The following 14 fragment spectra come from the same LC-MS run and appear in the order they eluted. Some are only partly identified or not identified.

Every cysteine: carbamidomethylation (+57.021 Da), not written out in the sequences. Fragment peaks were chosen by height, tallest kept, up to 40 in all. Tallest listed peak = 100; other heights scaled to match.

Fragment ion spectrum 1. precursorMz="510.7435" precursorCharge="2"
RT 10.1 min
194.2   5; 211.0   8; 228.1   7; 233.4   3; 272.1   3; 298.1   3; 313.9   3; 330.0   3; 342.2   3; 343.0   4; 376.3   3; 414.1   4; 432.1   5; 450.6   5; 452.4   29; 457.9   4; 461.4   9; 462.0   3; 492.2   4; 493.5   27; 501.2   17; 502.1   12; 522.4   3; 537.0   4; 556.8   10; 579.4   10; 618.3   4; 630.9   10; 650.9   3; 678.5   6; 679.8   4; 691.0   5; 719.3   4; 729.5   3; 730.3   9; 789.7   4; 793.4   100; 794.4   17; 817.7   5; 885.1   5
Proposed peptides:
#1 VQDVM(ox)QER - high
Molecular formula: C40H69N13O16S
Theoretical neutral mass: 1019.4706 Da
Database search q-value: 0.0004
Residues whose order the peaks leave open: Q6-R8
Labelled peaks: b2-NH3 at 211.0, b2 at 228.1, b3 at 343.0, y3 at 432.1, y7-H2O++ at 452.4, y7++ at 461.4, y4 at 579.4, y5 at 678.5, y6 at 793.4, y6 13C at 794.4

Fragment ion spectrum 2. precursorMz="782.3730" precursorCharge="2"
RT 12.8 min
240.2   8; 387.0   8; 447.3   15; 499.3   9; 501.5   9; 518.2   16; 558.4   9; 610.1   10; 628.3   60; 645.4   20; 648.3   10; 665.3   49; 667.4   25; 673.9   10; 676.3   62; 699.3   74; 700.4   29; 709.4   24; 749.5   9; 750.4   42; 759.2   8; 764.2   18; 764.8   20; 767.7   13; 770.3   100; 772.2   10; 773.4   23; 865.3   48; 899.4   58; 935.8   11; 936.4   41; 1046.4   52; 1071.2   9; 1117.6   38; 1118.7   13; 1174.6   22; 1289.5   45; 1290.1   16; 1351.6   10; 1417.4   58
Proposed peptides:
#1 IVSKAEAAEM(ox)AGDQQ - high
Molecular formula: C63H106N18O26S
Theoretical neutral mass: 1562.7246 Da
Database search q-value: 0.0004
Residues whose order the peaks leave open: I1-V2, S3-A5
Labelled peaks: y4 at 447.3, b5 at 499.3, y5 at 518.2, b6 at 628.3, b13++ at 645.4, y6-NH3 at 648.3, y6 at 665.3, y13-H2O++ at 667.4, y13++ at 676.3, b7 at 699.3, b7 13C at 700.4, b14++ at 709.4, b8 at 770.3, prec-H2O++ at 773.4, y8 at 865.3, b9 at 899.4, y9 at 936.4, b10 at 1046.4, b11 at 1117.6, b11 13C at 1118.7, b12 at 1174.6, b13 at 1289.5, y13 at 1351.6

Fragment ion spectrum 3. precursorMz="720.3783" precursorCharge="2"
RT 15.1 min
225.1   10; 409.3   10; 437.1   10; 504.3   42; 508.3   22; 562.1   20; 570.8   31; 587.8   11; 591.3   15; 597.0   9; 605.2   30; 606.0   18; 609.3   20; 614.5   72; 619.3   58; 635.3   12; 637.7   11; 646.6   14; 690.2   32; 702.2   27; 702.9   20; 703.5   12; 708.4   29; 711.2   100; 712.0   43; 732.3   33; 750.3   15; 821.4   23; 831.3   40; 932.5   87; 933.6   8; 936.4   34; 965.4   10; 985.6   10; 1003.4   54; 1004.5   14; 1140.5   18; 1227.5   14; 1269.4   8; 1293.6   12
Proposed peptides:
#1 LVSHATVIDNNEK - high
Molecular formula: C61H102N18O22
Theoretical neutral mass: 1438.7416 Da
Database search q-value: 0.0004
Residues whose order the peaks leave open: L1-V2, N10-E12
Labelled peaks: b4 at 437.1, y4 at 504.3, b5 at 508.3, y10++ at 570.8, b6-H2O at 591.3, b6 at 609.3, y11++ at 614.5, y5 at 619.3, b7 at 708.4, prec-H2O++ at 711.2, y6 at 732.3, b8 at 821.4, y7 at 831.3, y8 at 932.5, y8 13C at 933.6, b9 at 936.4, y9 at 1003.4, y9 13C at 1004.5, y10 at 1140.5, y11 at 1227.5, b12 at 1293.6

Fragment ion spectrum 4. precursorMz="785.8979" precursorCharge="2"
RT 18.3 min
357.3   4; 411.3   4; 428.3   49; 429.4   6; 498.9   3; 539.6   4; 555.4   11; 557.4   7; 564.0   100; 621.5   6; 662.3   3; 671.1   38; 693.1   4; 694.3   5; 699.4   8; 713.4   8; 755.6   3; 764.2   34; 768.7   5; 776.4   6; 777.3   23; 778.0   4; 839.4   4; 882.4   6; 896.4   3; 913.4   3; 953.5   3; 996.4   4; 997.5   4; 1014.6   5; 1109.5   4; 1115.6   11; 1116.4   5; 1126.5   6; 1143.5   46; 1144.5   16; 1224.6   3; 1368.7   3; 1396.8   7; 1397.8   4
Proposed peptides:
#1 TEVDLNGEREPGVR - high
Molecular formula: C64H107N21O25
Theoretical neutral mass: 1569.7747 Da
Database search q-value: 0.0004
Residues whose order the peaks leave open: T1-E2, V3-D4, L5-E8, P11-V13
Labelled peaks: y4-NH3 at 411.3, y4 at 428.3, y4 13C at 429.4, y5 at 557.4, y10++ at 564.0, y12++ at 671.1, y6 at 713.4, y8-NH3 at 882.4, b9 at 1014.6, y10-NH3 at 1109.5, a10 at 1115.6, b10 at 1143.5, b10 13C at 1144.5, y11-NH3 at 1224.6, a13 at 1368.7, b13 at 1396.8, b13 13C at 1397.8

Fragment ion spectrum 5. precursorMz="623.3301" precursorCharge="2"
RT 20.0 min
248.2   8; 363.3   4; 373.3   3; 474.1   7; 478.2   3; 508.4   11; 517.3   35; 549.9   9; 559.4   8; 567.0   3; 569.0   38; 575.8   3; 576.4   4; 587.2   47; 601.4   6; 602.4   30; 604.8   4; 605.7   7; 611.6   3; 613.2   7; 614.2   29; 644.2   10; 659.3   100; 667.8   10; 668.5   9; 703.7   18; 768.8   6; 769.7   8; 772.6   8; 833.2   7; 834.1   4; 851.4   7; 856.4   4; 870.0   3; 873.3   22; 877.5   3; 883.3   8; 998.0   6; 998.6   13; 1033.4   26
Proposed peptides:
#1 IVCTLGPAADTK - high
Molecular formula: C53H92N14O18S
Theoretical neutral mass: 1244.6435 Da
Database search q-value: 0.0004
Residues whose order the peaks leave open: P7-A9, T11-K12
Labelled peaks: y2 at 248.2, y3 at 363.3, b3 at 373.3, b4 at 474.1, y10-H2O++ at 508.4, y10++ at 517.3, a5 at 559.4, y11++ at 567.0, b5-H2O at 569.0, b5 at 587.2, y6 at 602.4, prec-H2O++ at 614.2, b6 at 644.2, y7 at 659.3, y8 at 772.6, y9-NH3 at 856.4, y9 at 873.3, b9 at 883.3, b10 at 998.6, y10 at 1033.4

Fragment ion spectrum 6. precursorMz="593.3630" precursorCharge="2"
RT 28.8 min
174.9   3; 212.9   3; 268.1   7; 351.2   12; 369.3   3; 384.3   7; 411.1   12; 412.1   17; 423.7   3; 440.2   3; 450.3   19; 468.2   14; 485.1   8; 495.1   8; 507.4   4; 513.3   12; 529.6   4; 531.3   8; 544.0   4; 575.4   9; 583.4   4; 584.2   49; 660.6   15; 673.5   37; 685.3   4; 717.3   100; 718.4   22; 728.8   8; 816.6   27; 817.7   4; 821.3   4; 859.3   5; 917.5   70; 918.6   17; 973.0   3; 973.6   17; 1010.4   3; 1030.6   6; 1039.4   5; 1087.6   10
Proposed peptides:
#1 VINSVATGALLK - high
Molecular formula: C53H96N14O16
Theoretical neutral mass: 1184.7129 Da
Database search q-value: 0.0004
Residues whose order the peaks leave open: N3-V5, A6-T7, G8-K12
Labelled peaks: b2 at 212.9, b5-H2O at 495.1, b5 at 513.3, y11++ at 544.0, y7 at 673.5, b7 at 685.3, y10 at 973.6

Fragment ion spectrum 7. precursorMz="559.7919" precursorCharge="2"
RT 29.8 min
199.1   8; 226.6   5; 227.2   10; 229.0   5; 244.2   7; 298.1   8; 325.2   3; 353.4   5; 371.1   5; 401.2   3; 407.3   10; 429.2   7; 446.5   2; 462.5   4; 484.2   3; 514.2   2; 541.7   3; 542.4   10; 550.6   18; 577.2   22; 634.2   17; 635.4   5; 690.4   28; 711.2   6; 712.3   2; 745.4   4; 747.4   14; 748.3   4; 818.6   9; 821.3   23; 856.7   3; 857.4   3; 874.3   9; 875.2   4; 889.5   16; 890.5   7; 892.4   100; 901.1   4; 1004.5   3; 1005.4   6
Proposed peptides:
#1 LLAMIDEDAK - high
Molecular formula: C48H83N11O17S
Theoretical neutral mass: 1117.5689 Da
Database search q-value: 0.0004
Residues whose order the peaks leave open: D6-K10
Labelled peaks: a2 at 199.1, b2 at 227.2, b3 at 298.1, a4 at 401.2, b4 at 429.2, b5 at 542.4, prec-H2O++ at 550.6, y5 at 577.2, y6 at 690.4, y7 at 821.3, y8 at 892.4, y9 at 1005.4

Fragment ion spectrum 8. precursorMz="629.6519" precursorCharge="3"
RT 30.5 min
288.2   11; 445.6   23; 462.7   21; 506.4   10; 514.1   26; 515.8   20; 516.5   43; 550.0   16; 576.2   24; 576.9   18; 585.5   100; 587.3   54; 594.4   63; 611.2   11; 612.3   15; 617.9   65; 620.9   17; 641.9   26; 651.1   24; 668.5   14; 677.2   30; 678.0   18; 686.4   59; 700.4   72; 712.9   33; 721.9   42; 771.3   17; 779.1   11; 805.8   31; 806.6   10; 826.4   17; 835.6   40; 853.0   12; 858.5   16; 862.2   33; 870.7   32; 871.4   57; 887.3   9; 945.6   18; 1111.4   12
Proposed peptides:
#1 NTHGTGCTLSSAIAANLAK - high
Molecular formula: C77H131N25O28S
Theoretical neutral mass: 1885.9316 Da
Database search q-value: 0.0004
Residues whose order the peaks leave open: T2-L9
Labelled peaks: y4 at 445.6, b9-H2O++ at 462.7, b10-H2O++ at 506.4, y5 at 516.5, b11-H2O++ at 550.0, b12-H2O++ at 585.5, y6 at 587.3, b12++ at 594.4, b13-H2O++ at 641.9, b13++ at 651.1, b14++ at 686.4, y7 at 700.4, b15-H2O++ at 712.9, b15++ at 721.9, y8 at 771.3, b16++ at 779.1, b17-H2O++ at 826.4, b17++ at 835.6, y9 at 858.5, b18++ at 871.4, y18++ at 887.3, y10 at 945.6

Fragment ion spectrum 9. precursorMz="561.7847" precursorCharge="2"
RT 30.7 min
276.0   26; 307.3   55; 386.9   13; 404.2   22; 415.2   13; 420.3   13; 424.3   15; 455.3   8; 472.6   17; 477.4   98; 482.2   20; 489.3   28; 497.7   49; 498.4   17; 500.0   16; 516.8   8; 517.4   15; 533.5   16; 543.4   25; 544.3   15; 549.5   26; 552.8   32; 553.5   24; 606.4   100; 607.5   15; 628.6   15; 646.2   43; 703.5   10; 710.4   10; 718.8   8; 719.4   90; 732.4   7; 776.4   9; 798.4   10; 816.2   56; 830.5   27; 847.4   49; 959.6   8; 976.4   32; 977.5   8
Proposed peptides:
#1 AGFQLEGICK - high
Molecular formula: C49H79N13O15S
Theoretical neutral mass: 1121.5539 Da
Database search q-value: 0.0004
Residues whose order the peaks leave open: A1-G2
Labelled peaks: b3 at 276.0, y2 at 307.3, b4 at 404.2, y3 at 420.3, y7++ at 424.3, y4 at 477.4, y8++ at 497.7, b5 or y9-H2O++ at 517.4, prec-H2O++ at 552.8, y5 at 606.4, y5 13C at 607.5, b6 at 646.2, b7 at 703.5, y6 at 719.4, b8-H2O at 798.4, b8 at 816.2, y7 at 847.4, b9 at 976.4

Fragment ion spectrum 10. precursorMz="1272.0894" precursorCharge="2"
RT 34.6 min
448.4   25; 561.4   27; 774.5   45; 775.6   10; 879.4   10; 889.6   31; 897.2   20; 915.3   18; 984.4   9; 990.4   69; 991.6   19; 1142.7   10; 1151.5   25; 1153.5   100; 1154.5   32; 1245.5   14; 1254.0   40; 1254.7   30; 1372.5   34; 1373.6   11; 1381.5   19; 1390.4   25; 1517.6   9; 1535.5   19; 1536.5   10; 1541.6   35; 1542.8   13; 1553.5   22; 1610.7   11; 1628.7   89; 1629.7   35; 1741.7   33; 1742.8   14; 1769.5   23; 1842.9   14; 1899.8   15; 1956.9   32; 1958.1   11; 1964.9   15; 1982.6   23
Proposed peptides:
#1 LEQESGGTLSCDIYTDNVLGSER - high
Molecular formula: C104H167N29O43S
Theoretical neutral mass: 2542.1493 Da
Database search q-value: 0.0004
Residues whose order the peaks leave open: L1-E2, Q3-S5, D12-I13, N17-V18, G20-R23
Labelled peaks: y4 at 448.4, y5 at 561.4, y7 at 774.5, y7 13C at 775.6, y8 at 889.6, b9-H2O at 897.2, b9 at 915.3, b10-H2O at 984.4, y9 at 990.4, y9 13C at 991.6, y21++ at 1151.5, y10 at 1153.5, y10 13C at 1154.5, b13-H2O at 1372.5, y12 at 1381.5, b13 at 1390.4, b14-H2O at 1535.5, b14-H2O 13C at 1536.5, y13 at 1541.6, b14 at 1553.5, y14-H2O at 1610.7, y14 at 1628.7, y14 13C at 1629.7, y15 at 1741.7, y15 13C at 1742.8, b16 at 1769.5, y16 at 1842.9, y17 at 1899.8, y18 at 1956.9, y18 13C at 1958.1, b18-H2O at 1964.9, b18 at 1982.6

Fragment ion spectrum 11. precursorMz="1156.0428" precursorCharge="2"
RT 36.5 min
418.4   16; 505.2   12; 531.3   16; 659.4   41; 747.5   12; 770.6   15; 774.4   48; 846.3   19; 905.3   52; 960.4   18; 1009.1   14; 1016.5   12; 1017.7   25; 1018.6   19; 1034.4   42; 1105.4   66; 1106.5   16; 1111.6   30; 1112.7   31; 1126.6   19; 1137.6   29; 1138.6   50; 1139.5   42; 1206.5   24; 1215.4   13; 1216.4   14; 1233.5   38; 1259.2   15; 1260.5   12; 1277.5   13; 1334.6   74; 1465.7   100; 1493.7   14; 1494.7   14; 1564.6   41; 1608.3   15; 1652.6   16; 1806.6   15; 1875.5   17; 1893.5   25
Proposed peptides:
#1 YILDNQVMTQAEMDQLNER - high
Molecular formula: C96H155N27O35S2
Theoretical neutral mass: 2310.0620 Da
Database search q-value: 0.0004
Residues whose order the peaks leave open: Y1-D4, N5-Q6, N17-R19
Labelled peaks: y3 at 418.4, b4 at 505.2, y4 at 531.3, y5 at 659.4, b6 at 747.5, y6 at 774.4, b7 at 846.3, y7 at 905.3, b8-NH3 at 960.4, y17-H2O++ at 1009.1, y8-H2O at 1016.5, y8 at 1034.4, y9 at 1105.4, y9 13C at 1106.5, b10 at 1206.5, y10-H2O at 1215.4, y10-NH3 at 1216.4, y10 at 1233.5, b11 at 1277.5, y11 at 1334.6, y12 at 1465.7, y13 at 1564.6, b14 at 1652.6, y15 at 1806.6

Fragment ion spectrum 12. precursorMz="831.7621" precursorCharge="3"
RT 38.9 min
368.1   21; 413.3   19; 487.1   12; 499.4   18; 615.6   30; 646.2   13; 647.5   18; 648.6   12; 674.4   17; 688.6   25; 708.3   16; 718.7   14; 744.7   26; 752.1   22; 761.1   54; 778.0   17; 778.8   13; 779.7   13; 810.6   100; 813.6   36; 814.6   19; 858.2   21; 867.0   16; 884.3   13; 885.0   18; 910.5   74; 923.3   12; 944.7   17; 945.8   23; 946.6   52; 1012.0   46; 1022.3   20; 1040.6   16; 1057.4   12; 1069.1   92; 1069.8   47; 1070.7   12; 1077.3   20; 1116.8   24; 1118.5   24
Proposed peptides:
#1 AGEVDMASIVPSLTSQKVDGM(ox)TLK - fairly high
Molecular formula: C105H181N27O38S2
Theoretical neutral mass: 2492.2502 Da
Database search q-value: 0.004
Residues whose order the peaks leave open: A1-E3, M6-A7, P11-K24
Labelled peaks: b7 at 674.4, y14-H2O++ at 752.1, y14++ at 761.1, y15++ at 810.6, b17++ or y16-H2O++ at 858.2, y16++ at 867.0, y17++ at 910.5, y19++ at 1012.0, y20++ at 1069.1, y21++ at 1118.5

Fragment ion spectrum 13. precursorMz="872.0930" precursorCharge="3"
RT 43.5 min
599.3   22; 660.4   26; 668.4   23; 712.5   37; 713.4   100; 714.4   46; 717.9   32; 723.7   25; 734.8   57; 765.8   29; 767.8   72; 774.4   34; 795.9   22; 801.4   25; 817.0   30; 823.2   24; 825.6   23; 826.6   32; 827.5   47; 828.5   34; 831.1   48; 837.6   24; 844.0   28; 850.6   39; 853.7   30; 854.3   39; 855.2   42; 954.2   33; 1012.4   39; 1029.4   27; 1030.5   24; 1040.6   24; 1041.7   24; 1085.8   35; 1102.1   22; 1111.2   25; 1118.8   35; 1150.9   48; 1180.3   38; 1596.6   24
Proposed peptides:
#1 ANPDESLQVLLDNQNEENFPLSK - low
Labelled peaks: y11++ at 660.4, y12++ at 717.9, y13-NH3++ or y13-H2O++ at 765.8, y13++ at 774.4, b15++ at 826.6, y14++ at 831.1, b8 at 855.2, b9 at 954.2, b18++ at 1012.4, b19++ at 1085.8, b11 at 1180.3

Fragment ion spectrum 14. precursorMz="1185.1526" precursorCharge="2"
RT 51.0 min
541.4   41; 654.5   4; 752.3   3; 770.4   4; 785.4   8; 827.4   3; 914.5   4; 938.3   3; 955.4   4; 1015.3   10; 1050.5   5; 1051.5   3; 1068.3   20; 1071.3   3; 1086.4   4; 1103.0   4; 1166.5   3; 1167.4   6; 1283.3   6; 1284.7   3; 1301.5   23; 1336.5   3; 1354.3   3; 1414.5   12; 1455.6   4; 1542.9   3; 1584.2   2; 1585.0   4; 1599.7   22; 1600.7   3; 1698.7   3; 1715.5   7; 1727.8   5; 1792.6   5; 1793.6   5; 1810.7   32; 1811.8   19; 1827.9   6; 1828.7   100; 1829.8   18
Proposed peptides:
#1 NLIEATQGQINTATEMIPIALK - fairly high
Molecular formula: C103H177N27O34S
Theoretical neutral mass: 2368.2672 Da
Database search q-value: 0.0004
Residues whose order the peaks leave open: N1-L2, I3-T6, N11-T12, P18-K22
Labelled peaks: y5 at 541.4, y6 at 654.5, b7-H2O at 752.3, b7 at 770.4, y7 at 785.4, b8 at 827.4, y8 at 914.5, b9-NH3 at 938.3, b9 at 955.4, y9 at 1015.3, b10-H2O at 1050.5, b10 at 1068.3, y20++ at 1071.3, y10 at 1086.4, y12 at 1301.5, b13-H2O at 1336.5, y13 at 1414.5, b14 at 1455.6, y14 at 1542.9, y15 at 1599.7, y15 13C at 1600.7, b16-NH3 at 1698.7, b16 at 1715.5, y16 at 1727.8, b17-H2O at 1810.7, b17-H2O 13C at 1811.8, y17 or b17 at 1828.7

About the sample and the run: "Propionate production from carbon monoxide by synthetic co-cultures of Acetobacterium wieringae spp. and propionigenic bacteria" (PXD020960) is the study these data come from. Species in the dataset: Acetobacterium wieringae and Anaerotignum neopropionicum DSM 3847. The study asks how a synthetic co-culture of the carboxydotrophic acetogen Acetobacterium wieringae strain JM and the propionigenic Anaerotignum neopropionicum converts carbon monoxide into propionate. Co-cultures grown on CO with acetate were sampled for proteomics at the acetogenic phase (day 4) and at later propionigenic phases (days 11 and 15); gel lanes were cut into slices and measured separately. Experimental condition: strain: Acetobacterium wieringae strain JM + Anaerotignum neopropionicum DSM 3847; material: cell pellet; treatment: carbon monoxide with 20 mM acetate; medium: basal medium with 1 mM formate, 0.1 g/L yeast extract, 20 mM acetate, CO/N2/CO2 (50:30:20) headspace; time: day 15; extract: SDS lysate, in-gel trypsin digest; fraction: gel slice 2. Protein digestion was performed with trypsin. Measured on LTQ Orbitrap (CID). The fragment scans are low resolution (about ±0.5 m/z).